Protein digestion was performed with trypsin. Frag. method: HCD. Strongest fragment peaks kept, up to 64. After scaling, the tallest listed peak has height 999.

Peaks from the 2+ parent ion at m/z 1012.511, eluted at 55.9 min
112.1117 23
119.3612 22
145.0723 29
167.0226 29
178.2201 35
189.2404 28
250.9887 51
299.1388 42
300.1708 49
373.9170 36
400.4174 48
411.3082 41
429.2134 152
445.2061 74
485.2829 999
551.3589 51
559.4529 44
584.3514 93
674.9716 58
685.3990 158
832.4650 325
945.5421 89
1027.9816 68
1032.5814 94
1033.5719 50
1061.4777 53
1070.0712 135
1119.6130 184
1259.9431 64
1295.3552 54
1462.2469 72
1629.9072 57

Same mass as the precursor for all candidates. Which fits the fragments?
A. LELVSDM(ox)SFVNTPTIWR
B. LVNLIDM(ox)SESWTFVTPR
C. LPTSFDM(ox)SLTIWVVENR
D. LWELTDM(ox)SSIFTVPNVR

LWELTDM(ox)SSIFTVPNVR, candidate D. Number of matched b and y ions: 0 for A, 0 for B, 0 for C and 8 for D.

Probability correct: 99%
Interpreted peaks:
485.28	y4
584.35	y5
685.40	y6
832.47	y7
1032.58	y9
1119.61	y10
300.17	b2
429.21	b3